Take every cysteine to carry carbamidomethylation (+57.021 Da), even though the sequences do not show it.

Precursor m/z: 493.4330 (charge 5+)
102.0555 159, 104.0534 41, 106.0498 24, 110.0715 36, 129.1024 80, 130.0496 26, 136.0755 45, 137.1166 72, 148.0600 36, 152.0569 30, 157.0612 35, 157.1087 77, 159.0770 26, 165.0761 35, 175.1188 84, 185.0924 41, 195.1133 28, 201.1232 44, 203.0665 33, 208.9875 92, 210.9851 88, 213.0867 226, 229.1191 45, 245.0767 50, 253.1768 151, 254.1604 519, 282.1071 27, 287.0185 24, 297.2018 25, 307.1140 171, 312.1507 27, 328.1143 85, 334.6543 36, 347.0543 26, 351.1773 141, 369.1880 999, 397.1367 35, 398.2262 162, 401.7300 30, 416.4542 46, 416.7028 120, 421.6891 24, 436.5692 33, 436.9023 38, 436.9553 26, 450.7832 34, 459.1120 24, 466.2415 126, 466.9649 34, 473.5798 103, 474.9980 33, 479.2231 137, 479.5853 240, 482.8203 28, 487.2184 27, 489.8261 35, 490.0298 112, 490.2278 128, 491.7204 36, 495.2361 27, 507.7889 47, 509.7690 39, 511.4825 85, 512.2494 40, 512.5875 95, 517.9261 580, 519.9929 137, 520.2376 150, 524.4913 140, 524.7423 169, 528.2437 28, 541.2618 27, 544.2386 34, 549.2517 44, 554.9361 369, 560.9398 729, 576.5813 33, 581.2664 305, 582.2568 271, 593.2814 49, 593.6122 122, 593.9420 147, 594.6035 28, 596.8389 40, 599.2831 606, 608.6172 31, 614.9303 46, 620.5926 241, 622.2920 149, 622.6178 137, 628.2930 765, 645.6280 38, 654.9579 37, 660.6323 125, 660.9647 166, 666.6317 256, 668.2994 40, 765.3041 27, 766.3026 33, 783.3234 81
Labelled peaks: 175.1188 = y1 | 450.7832 = y6++ | 596.8389 = y8++ | 398.2262 = y8+++ | 436.5692 = y9+++ | 479.5853 = y10+++ | 517.9261 = y11+++ | 560.9398 = y12+++ | 599.2831 = y13+++ | 628.2930 = y14+++ | 666.6317 = y15+++ | 254.1604 = b2 | 369.1880 = b3 | 466.2415 = b4 | 581.2664 = b5 | 668.2994 = b6 | 334.6543 = b6++ | 783.3234 = b7 | 157.1087 = y1-H2O | 351.1773 = b3-H2O | 766.3026 = b7-NH3 | 489.8261 = precursor-H2O^5 | 490.0298 = precursor-NH3^5 | 185.0924 = int. PD-CO | 203.0665 = int. DS | 213.0867 = int. PD | 245.0767 = int. DE | 328.1143 = int. DPD | 102.0555 = imm. E | 136.0755 = imm. Y | 436.9023 = y9+++ isotope | 490.2278 = precursor-NH3^5 isotope
Proposed peptide: RPDPDSDEDEDYERERRKR
Match probability: 99%
Calculated mass: 2462.1171 Da; Precursor mass error: +4.7 ppm; Intensity explained: 58%; Source protein: Splicing factor 45 (RBM17, Q96I25); Position in protein: 150-168; Taxon: Homo sapiens; Precursor neutral mass: 2462.129 Da; Residues the ladder does not order: R1-P2, Y12-E13, R14-K18

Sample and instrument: Source organism: Homo sapiens. The sample: material: prostate tissue, FFPE radical prostatectomy; extract: whole cell protein extract, FASP digest; method: super-SILAC spike-in, SAX fractionation, Q Exactive. The proteins had been digested by trypsin. Fragmentation mode: HCD.